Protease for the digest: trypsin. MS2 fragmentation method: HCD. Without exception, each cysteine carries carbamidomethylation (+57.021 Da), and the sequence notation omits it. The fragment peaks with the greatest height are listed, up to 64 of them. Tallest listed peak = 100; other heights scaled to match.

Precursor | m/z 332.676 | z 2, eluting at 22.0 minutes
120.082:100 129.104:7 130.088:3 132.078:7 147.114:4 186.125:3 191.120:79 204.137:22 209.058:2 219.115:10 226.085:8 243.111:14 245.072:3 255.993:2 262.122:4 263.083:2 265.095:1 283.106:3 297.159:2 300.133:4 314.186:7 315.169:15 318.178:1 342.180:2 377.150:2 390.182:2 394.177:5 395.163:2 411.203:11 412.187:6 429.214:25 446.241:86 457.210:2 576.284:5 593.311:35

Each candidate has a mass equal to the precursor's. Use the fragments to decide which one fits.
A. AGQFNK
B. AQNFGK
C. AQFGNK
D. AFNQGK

Answer: D, AFNQGK.

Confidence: strong
Peak annotations: 120.082 = immonium F, 129.104 = y1-H2O+, 130.088 = y1-NH3+, 147.114 = y1+, 186.125 = y2-H2O+, 191.120 = a2+, 204.137 = y2+, 219.115 = b2+, 243.111 = internal NQ, 262.122 = internal FN, 297.159 = y5++, 300.133 = internal NQG, 314.186 = y3-H2O+, 315.169 = y3-NH3+, 390.182 = internal FNQ, 429.214 = y4-NH3+, 446.241 = y4+, 576.284 = y5-NH3+, 593.311 = y5+